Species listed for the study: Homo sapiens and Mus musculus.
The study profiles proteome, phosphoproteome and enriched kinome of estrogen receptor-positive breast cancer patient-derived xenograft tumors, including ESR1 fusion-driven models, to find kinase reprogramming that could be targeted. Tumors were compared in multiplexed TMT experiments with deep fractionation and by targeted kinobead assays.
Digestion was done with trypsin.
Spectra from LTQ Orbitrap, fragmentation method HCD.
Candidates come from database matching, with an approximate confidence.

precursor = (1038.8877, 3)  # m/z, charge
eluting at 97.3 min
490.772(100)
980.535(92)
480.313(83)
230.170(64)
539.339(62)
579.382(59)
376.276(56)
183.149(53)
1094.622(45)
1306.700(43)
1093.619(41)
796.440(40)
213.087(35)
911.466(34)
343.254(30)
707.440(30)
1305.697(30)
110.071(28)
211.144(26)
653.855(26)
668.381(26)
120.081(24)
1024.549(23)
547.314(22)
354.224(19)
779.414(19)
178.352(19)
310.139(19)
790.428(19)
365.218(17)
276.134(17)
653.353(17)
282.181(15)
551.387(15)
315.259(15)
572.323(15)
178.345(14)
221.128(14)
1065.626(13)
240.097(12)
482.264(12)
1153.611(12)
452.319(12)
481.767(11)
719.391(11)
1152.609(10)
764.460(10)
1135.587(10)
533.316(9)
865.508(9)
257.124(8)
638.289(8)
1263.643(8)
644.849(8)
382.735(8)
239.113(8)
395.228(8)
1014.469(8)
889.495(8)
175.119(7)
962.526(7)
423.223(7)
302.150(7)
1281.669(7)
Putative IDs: {"(+229.16)-IHVQGTDLPDPIATFQQLDQEYK(+229.16)": "high"}
Molecular formula: C135[13C]8H222N32[15N]2O43
Calculated mass: 3113.6439 Da
Error: -0.8 ppm
Intensity explained: 87%
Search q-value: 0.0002
Neutral mass: 3113.641 Da
Residues whose order the peaks leave open: P9-D10, P11-Q16
Assignments:
y1 376.276
y2 539.339
y3 668.381
y4 796.440
y5 911.466
y6 1024.549
y7 1152.609
b1 343.254
b2 480.313
b3 579.382
b4 707.440
b4^2 354.224
b5 764.460
b5^2 382.735
b6 865.508
b7 980.535
b7^2 490.772
b8 1093.619
b8^2 547.314
b10 1305.697
b10^2 653.353
y4-NH3 779.414
y7-NH3 1135.587
y8-NH3 1263.643
b7-H2O 962.526
b7-H2O^2 481.767
a1 315.259
a2 452.319
a3 551.387
a8 1065.626
int. LP-CO 183.149
int. LP 211.144
int. PD 213.087
int. QQ 257.124
int. FQ 276.134
int. PIA 282.181
int. PDP 310.139
int. LPDP 423.223
Imm-H 110.071
Imm-F 120.081
whole tag 230.170
b7-H2O^2 13C 482.264
b10^2 13C 653.855
b8 13C 1094.622
y7 13C 1153.611
b10 13C 1306.700